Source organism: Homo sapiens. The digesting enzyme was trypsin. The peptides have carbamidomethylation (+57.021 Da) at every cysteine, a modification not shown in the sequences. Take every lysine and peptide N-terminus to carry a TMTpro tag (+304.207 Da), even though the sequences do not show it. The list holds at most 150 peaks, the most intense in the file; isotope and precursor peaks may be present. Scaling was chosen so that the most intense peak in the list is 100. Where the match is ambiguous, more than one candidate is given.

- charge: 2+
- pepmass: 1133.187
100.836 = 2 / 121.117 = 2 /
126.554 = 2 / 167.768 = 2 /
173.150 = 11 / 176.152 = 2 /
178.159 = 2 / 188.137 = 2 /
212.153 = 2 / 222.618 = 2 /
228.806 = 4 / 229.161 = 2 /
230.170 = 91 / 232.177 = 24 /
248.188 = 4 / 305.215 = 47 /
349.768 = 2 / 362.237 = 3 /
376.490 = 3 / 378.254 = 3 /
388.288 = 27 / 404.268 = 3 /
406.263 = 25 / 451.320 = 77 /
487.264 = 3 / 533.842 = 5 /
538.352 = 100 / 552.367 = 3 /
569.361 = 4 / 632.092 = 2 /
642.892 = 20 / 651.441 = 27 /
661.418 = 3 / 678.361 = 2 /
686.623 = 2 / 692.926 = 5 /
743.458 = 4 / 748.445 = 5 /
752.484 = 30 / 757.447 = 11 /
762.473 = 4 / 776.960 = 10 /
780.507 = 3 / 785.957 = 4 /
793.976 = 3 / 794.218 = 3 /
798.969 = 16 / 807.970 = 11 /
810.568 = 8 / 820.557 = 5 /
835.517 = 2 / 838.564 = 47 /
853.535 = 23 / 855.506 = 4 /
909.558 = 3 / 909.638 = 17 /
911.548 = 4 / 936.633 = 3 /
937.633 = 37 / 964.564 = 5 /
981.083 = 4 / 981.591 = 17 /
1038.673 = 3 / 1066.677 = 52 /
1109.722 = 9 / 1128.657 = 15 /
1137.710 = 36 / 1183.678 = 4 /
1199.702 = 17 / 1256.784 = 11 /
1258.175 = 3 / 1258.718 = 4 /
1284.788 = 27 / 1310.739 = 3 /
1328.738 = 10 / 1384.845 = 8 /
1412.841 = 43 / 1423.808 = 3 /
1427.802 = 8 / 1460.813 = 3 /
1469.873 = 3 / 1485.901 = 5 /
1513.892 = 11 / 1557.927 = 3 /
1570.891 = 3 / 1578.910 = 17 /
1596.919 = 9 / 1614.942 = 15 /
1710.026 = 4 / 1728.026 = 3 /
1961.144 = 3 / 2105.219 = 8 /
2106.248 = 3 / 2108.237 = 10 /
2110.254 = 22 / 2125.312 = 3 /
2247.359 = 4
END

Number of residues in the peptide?
It contains 12 residues.

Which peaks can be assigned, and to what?
451.320 y1+ | 538.352 y2+ | 651.441 y3+ | 752.484 y4+ | 853.535 y5+ | 981.591 y6+ | 1128.657 y7+ | 1199.702 y8+ | 1328.738 y9+ | 1427.802 y10+ | 406.263 b1+ | 838.564 b2+ | 937.633 b3+ | 1066.677 b4+ | 1137.710 b5+ | 1284.788 b6+ | 642.892 b6++ | 1412.841 b7+ | 1513.892 b8+ | 757.447 b8++ | 1614.942 b9+ | 807.970 b9++ | 1728.026 b10+ | 835.517 y5-H2O+ | 964.564 y6-NH3+ | 1310.739 y9-H2O+ | 820.557 b2-H2O+ | 748.445 b8-H2O++ | 1596.919 b9-H2O+ | 798.969 b9-H2O++ | 1710.026 b10-H2O+ | 855.506 b10-H2O++ | 810.568 a2+ | 909.638 a3+ | 1109.722 a5+ | 1256.784 a6+ | 1384.845 a7+ | 1485.901 a8+ | 661.418 int. KVE | 305.215 cleaved tag

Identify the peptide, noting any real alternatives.
#1 TKVEAFQTTISK: secure

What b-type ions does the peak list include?
b1, b2, b3, b4, b5, b6, b7, b8, b9 and b10.